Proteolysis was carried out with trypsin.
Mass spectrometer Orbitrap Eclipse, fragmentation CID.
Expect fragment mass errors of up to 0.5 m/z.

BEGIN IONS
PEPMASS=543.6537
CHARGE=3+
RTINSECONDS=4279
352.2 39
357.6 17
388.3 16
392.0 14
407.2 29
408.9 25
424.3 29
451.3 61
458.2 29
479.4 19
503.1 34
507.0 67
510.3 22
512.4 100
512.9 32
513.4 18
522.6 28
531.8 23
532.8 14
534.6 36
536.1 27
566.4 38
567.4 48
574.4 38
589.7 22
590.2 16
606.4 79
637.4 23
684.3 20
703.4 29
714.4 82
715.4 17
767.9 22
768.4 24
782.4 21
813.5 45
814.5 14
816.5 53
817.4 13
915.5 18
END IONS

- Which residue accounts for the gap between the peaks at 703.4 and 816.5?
  The distance between the peaks is 113.1, which fits the residue mass of leucine or isoleucine (L/I), 113.1.

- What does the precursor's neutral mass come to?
  Multiplying (m/z − 1.00728) by 3 gives a neutral mass of 1627.939 Da.

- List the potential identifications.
    [TMTpro]-VSDPIVFGHVVR (almost certain)

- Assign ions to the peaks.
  {"y(9)++": 512.4, "y(6)+": 714.4, "b(3)+": 606.4, "b(5)+": 816.5, "y(5)+": 567.4, "y(7)+": 813.5, "b(6)++": 458.2, "y(7)++": 407.2, "b(4)+": 703.4, "b(7)++": 531.8, "y(4)+": 510.3, "b(6)+": 915.5, "y(6)++": 357.6, "y(6)+ isotope": 715.4, "y(7)+ isotope": 814.5, "b(5)+ isotope": 817.4}

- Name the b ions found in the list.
  b3, b4, b5, b6 and b7.